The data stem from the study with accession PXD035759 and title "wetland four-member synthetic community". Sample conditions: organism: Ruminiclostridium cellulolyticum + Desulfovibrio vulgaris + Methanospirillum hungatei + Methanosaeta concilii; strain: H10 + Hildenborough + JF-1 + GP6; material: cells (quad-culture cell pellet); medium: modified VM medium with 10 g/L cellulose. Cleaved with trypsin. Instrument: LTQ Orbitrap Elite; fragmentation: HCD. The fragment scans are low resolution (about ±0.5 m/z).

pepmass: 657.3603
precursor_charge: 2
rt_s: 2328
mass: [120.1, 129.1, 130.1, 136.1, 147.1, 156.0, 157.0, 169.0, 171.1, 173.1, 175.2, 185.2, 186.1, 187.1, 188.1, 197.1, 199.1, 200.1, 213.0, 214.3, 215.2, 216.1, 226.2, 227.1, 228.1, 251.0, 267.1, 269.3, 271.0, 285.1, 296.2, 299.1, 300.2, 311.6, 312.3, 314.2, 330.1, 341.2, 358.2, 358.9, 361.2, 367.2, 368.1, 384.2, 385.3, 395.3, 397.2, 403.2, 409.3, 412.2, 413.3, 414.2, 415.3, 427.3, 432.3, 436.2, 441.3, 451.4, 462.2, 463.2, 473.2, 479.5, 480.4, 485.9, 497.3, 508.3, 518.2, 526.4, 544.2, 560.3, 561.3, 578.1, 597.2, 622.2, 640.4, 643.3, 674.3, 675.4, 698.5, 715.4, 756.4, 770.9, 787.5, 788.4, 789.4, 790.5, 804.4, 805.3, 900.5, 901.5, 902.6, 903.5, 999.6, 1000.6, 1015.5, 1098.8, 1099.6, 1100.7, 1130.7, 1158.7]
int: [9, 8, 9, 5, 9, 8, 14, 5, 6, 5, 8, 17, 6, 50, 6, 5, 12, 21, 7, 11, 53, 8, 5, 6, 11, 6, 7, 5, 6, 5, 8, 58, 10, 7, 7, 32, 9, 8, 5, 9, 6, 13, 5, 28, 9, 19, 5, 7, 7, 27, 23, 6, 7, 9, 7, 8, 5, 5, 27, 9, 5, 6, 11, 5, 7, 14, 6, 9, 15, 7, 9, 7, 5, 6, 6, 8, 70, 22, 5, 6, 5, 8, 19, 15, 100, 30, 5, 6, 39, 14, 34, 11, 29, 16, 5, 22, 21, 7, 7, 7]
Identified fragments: 147.1 y1; 432.3 y4; 561.3 y5; 789.4 y7; 902.6 y8; 1015.5 y9; 185.2 b2; 299.1 b3; 412.2 b4; 129.1 y1-H2O; 130.1 y1-NH3; 228.1 y2-H2O; 415.3 y4-NH3; 157.0 a2; 384.2 a4; 497.3 a5; 395.3 b4-NH3 or y7(2+); 508.3 b5-NH3 or y9(2+); 790.5 y7 iso1; 903.5 y8 iso1
Best candidate: LANIIPMEDAVK
Est. probability: 99%
PTMs: none
Formula: C58H100N14O18S
Calculated monoisotopic mass: 1312.7061 Da
Error: -0.0 ppm
Intensity explained: 32%
From protein: Pyruvate:ferredoxin oxidoreductase (Ccel_1164, B8I021)
Protein positions: 568-579
Precursor neutral mass: 1312.706 Da
Order not shown by the fragments: L1-A2, P6-M7, D9-V11